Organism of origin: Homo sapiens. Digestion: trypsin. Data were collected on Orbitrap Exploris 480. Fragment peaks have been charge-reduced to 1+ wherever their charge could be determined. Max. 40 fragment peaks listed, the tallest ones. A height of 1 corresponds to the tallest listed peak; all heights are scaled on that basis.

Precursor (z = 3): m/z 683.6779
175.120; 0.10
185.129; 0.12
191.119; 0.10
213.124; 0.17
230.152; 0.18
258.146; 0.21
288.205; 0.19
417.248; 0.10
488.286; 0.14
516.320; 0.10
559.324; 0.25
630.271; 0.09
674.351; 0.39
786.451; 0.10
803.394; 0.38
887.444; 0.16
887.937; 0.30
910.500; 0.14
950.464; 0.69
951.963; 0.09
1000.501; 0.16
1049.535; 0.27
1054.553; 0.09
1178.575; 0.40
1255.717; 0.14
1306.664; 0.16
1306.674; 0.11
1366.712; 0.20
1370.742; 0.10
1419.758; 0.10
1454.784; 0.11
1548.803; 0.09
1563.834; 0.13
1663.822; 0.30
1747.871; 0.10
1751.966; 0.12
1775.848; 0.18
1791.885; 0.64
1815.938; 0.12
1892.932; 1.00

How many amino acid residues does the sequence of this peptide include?
The peptide has 17 residues.

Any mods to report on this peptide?
Yes. Modification(s): carbamidomethylation on the N-terminus.

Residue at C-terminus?
R = arginine.

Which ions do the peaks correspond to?
y1 +R 175.12, y2 +I 288.21, y3 +E 417.25, y4 +A 488.29, y5 +A 559.32, y6 +D 674.35, y7 +E 803.39, y8 +F 950.46, y9 +V 1049.54, y10 +E 1178.58, y11 +K 1306.66, y12 +L 1419.76, y13 +E 1548.80, y14 +D 1663.82, y15 +Q 1791.89, y16 +T 1892.93, b2 +(+57.02)-VT 258.15, b5 +QDE 630.27, b8 +LKE 1000.50, y15-18(2+) 887.44, y15-17(2+) 887.94, a2 230.15

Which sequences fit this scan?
{"(+57.02)-VTQDELKEVFEDAAEIR": 0.85}

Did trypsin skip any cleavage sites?
The missed-cleavage count is 1, with no cut after K7.

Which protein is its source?
Nucleolin (NCL, P19338), residues 404 to 420.

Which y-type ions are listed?
y1, y2, y3, y4, y5, y6, y7, y8, y9, y10, y11, y12, y13, y14, y15 and y16.

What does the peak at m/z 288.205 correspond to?
The peak at m/z 288.205 comes from y2, that is, the last 2 residues (IR), charge 1+.